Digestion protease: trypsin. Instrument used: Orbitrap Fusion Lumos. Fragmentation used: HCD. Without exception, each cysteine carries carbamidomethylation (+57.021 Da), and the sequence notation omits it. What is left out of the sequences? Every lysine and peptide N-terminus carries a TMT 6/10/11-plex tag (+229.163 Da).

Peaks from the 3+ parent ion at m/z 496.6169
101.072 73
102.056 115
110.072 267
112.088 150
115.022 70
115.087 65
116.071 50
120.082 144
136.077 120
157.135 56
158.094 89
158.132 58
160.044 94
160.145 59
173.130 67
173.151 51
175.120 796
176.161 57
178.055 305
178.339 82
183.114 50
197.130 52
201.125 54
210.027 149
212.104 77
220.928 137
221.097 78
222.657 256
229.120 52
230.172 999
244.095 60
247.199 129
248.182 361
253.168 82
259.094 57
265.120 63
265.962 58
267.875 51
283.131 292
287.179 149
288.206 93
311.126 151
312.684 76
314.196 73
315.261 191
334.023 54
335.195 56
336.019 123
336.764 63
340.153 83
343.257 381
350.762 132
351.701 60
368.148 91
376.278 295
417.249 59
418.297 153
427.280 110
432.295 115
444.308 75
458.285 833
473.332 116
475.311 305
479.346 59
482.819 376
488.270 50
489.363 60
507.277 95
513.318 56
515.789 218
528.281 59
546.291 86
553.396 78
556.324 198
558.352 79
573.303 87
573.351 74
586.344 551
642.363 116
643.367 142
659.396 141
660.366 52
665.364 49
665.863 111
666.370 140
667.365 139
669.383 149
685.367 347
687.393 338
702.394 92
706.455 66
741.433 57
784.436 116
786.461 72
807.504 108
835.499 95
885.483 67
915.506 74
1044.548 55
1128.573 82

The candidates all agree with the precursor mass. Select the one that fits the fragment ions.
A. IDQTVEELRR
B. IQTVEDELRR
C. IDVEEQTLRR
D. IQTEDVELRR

Candidate A: IDQTVEELRR. The b and y ions that match come to 16 for A, 9 for B, 8 for C and 9 for D.

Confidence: firm, 99%
Marked peaks: 101.072 is immonium Q, 102.056 is immonium E, 112.088 is immonium R-NH3, 158.094 is y1-NH3, 175.120 is y1, 222.657 is y3++, 230.172 is whole tag, 287.179 is y4++, 314.196 is y2-NH3, 315.261 is a1, 343.257 is b1, 351.701 is y5++, 427.280 is y3-NH3, 444.308 is y3, 458.285 is b2, 507.277 is y8-NH3++, 515.789 is y8++, 528.281 is internal EELR, 556.324 is y4-NH3, 558.352 is a3, 573.303 is y9++, 573.351 is y4, 586.344 is b3, 659.396 is a4, 669.383 is b4-H2O, 685.367 is y5-NH3, 687.393 is b4, 702.394 is y5, 784.436 is y6-NH3, 786.461 is b5, 885.483 is y7-NH3, 915.506 is b6, 1044.548 is b7, 1128.573 is y9-NH3